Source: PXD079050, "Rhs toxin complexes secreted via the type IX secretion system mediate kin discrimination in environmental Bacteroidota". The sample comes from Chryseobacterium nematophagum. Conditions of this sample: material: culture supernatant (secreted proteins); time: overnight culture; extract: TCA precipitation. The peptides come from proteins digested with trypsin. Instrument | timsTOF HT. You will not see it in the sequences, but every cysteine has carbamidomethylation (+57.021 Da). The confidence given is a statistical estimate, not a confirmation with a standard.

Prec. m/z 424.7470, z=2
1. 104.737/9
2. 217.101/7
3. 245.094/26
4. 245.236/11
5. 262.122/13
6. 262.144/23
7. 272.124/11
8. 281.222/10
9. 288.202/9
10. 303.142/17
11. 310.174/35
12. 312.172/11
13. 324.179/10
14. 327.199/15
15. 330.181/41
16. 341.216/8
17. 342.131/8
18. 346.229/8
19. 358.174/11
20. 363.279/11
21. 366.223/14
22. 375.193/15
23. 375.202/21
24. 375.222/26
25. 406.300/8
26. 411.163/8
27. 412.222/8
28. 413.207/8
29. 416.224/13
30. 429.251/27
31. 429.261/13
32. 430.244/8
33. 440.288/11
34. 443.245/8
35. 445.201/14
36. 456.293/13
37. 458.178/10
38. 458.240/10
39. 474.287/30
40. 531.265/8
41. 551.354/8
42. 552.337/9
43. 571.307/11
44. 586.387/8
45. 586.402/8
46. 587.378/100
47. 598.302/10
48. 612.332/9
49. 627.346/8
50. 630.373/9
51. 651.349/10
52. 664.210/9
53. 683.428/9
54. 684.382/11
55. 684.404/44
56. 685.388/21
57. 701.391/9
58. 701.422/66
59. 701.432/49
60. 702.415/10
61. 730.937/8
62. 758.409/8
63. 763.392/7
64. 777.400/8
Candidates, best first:
1. FNLDVLK [75%]
Ions assigned: 245.094 (b2-NH3), 262.122 (b2), 358.174 (b3-NH3), 375.202 (b3), 474.287 (y4), 587.378 (y5), 684.382 (b6-H2O), 701.422 (y6)